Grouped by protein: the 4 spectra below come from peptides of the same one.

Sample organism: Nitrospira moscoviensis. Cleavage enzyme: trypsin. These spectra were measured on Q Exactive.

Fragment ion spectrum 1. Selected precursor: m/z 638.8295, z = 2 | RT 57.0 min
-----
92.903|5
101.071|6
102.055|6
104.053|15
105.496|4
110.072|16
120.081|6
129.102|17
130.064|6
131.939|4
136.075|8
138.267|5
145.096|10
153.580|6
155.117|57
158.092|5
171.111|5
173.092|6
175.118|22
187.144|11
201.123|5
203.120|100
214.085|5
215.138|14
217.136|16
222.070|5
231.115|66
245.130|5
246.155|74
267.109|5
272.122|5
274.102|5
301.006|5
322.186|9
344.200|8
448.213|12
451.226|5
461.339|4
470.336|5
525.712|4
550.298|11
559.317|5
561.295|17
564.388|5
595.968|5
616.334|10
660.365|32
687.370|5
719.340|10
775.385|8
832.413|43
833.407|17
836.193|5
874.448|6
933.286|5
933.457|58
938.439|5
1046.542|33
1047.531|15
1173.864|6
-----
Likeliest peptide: VMLTGDVLSDAR
Reliability: high
Could also be: none found
Labelled peaks: Imm-M at 104.05, y1-NH3+ at 158.09, y1+ at 175.12, internal LT-CO at 187.14, internal LS at 201.12, a2+ at 203.12, internal LT at 215.14, internal ML-CO at 217.14, b2+ at 231.12, internal ML at 245.13, y2+ at 246.16, internal GDV at 272.12, internal TGD at 274.10, b3+ at 344.20, y4+ at 448.21, y5+ at 561.30, y6+ at 660.37, y7+ at 775.39, y8+ at 832.41, y9+ at 933.46, y10+ at 1046.54

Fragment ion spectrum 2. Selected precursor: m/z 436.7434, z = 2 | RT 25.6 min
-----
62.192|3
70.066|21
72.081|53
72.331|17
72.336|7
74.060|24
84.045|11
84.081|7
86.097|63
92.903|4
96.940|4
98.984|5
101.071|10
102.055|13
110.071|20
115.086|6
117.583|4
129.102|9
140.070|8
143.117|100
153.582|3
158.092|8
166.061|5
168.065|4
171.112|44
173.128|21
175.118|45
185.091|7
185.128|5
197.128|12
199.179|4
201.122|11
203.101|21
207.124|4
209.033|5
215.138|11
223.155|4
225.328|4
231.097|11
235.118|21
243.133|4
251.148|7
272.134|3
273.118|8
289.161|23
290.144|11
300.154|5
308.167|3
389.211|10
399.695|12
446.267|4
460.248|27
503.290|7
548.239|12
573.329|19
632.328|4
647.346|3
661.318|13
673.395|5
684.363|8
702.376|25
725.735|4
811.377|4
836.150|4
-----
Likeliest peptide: AVEIAVDR
Reliability: high
Could also be: none found
Labelled peaks: Imm-V at 72.08, Imm-E-H2O at 84.05, Imm-L/I at 86.10, Imm-E at 102.06, a2+ at 143.12, y1-NH3+ at 158.09, b2+ at 171.11, y1+ at 175.12, internal IA at 185.13, internal EI-CO at 215.14, internal EI at 243.13, y2-H2O+ at 272.13, y2-NH3+ at 273.12, y2+ at 290.14, b3+ at 300.15, y3+ at 389.21, y4+ at 460.25, y5+ at 573.33, y6-H2O+ at 684.36, y6+ at 702.38

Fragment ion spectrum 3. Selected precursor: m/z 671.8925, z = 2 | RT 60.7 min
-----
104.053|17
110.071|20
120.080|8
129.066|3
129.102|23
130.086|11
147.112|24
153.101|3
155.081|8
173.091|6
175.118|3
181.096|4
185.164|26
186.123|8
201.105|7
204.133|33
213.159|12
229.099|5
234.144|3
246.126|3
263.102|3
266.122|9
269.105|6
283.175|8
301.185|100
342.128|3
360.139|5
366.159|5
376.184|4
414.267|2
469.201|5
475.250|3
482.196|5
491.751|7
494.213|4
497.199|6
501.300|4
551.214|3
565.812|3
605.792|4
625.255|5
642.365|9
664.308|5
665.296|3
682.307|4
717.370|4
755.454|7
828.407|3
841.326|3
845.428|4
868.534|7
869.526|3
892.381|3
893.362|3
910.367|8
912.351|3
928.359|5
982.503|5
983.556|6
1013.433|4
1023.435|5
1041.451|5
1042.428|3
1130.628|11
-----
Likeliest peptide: VIFDLLNQRPK
Reliability: high
Could also be: none found
Labelled peaks: Imm-F at 120.08, y1-H2O+ at 129.10, y1-NH3+ at 130.09, y1+ at 147.11, a2+ at 185.16, b2+ at 213.16, internal IFD at 376.18, b4+ at 475.25, y9++ at 565.81, y5+ at 642.37, y6+ at 755.45, y7+ at 868.53, y8+ at 983.56, y9+ at 1130.63

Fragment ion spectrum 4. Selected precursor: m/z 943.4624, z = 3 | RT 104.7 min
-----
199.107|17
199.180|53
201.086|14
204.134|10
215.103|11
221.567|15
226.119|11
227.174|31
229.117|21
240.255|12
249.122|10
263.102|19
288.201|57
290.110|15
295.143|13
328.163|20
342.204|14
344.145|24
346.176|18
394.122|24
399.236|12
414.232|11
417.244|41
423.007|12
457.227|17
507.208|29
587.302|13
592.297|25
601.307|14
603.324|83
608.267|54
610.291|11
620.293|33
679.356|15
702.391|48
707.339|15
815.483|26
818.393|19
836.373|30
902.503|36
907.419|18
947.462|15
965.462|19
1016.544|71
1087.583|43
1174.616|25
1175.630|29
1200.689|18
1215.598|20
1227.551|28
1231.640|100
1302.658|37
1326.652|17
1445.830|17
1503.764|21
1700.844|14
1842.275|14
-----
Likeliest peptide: LLDDYPTFFDVEAAGSANSLVWELR
Reliability: high
Could also be: none found
Labelled peaks: internal PT at 199.11, a2+ at 199.18, internal EA at 201.09, internal DV at 215.10, b2+ at 227.17, internal LD at 229.12, internal TF at 249.12, internal FD at 263.10, y2+ at 288.20, internal FF at 295.14, internal PTF-H2O at 328.16, b3+ at 342.20, internal LDD at 344.15, internal PTF at 346.18, internal DDY at 394.12, y3-H2O+ at 399.24, internal NSLV at 414.23, y3+ at 417.24, b4+ at 457.23, internal LDDY at 507.21, a5+ at 592.30, y4+ at 603.32, internal PTFFD at 608.27, b5+ at 620.29, y5+ at 702.39, internal PTFFDV at 707.34, y6+ at 815.48, b7+ at 818.39, y7+ at 902.50, b8+ at 965.46, y8+ at 1016.54, y9+ at 1087.58, y10+ at 1174.62, y10+ isotope at 1175.63, b10+ at 1227.55, y11+ at 1231.64, y12+ at 1302.66

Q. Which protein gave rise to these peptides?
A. Protein translocase subunit SecD (secD, A0A0K2GGE0).

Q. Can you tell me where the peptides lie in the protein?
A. AVEIAVDR (67-74), LLDDYPTFFDVEAAGSANSLVWELR (117-141), VMLTGDVLSDAR (270-281), VIFDLLNQRPK (531-541).

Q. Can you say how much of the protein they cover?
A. 10%, that is 56 of 547 residues.